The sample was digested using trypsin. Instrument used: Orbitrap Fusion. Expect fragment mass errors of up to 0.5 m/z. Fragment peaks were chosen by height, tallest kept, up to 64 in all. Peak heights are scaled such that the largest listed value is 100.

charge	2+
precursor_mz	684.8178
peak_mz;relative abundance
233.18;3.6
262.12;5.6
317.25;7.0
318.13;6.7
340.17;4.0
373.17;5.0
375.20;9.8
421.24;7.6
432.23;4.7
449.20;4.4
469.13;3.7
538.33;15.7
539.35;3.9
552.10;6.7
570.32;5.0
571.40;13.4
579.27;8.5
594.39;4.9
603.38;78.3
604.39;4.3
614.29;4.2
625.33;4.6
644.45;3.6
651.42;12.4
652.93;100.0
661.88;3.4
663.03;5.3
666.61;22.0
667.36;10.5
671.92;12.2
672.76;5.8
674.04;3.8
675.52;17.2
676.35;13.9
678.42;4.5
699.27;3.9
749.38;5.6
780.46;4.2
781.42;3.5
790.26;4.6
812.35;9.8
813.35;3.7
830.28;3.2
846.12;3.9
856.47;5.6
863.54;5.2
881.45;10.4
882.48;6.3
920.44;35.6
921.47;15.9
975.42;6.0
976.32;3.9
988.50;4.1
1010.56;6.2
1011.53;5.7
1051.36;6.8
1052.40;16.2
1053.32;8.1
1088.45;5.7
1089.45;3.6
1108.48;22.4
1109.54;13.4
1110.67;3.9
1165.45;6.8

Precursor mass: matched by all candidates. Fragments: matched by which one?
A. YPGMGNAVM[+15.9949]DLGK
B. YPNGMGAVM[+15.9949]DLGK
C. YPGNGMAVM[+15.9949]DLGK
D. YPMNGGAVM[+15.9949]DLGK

Answer: A
Matched fragment ions of the b and y series: 17 for A, 13 for B, 15 for C and 13 for D.

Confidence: high
Matched peaks:
- a(2), 233.18
- y(3), 317.25
- b(3), 318.13
- y(7) 2+, 375.20
- a(4), 421.24
- y(4), 432.23
- b(4), 449.20
- y(5), 579.27
- y(12) 2+, 603.38
- y(6), 678.42
- y(7), 749.38
- b(8), 790.26
- y(8), 863.54
- y(9), 920.44
- y(9) isotope, 921.47
- b(10), 1052.40
- b(10) isotope, 1053.32
- y(11), 1108.48
- y(11) isotope, 1109.54
- b(11), 1165.45